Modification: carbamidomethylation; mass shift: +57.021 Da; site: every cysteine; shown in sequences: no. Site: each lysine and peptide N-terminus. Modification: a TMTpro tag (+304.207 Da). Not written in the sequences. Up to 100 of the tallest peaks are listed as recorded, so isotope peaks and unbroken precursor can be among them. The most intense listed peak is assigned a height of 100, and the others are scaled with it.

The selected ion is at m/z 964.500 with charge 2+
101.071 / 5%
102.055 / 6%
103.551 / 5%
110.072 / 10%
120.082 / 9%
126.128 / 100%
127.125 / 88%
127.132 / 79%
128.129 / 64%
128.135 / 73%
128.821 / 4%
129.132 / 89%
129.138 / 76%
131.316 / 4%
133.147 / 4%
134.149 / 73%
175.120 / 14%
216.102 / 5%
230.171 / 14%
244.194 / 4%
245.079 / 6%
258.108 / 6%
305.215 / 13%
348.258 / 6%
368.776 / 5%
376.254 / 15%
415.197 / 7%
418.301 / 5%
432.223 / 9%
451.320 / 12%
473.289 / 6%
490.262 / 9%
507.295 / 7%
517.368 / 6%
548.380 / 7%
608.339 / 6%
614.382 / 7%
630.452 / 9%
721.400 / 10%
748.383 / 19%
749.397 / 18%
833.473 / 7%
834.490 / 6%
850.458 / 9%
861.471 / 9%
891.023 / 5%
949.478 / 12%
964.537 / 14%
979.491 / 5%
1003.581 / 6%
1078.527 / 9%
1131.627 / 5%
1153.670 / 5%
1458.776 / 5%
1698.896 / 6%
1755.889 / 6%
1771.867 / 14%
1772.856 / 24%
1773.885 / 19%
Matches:
* AMTLEEAEAFVGAER [very high]
Monoisotopic mass: 1926.9682 Da
Matched intensity: 72%
Bonds covered: 8 of 14
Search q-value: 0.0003
Stretches of unproven order: L4-E5, A7-E8, A9-V11, G12-E14
Assigned peaks:
E immonium 102.055
F immonium 120.082
tag reporter 126.128
tag reporter 127.125
tag reporter 127.132
tag reporter 128.129
tag reporter 128.135
tag reporter 129.132
tag reporter 129.138
tag reporter 133.147
tag reporter 134.149
y1 175.120
internal-GAE 258.108
whole tag 305.215
a1 348.258
b1 376.254
y4-NH3 415.197
y4 432.223
b2 507.295
b3 608.339
y7 749.397
y9 949.478
y10 1078.527

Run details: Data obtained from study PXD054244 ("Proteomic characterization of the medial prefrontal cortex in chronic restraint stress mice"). Organism(s): Mus musculus. Sample details: material: medial prefrontal cortex. Proteolysis: trypsin. Spectrometer: Orbitrap Fusion Lumos.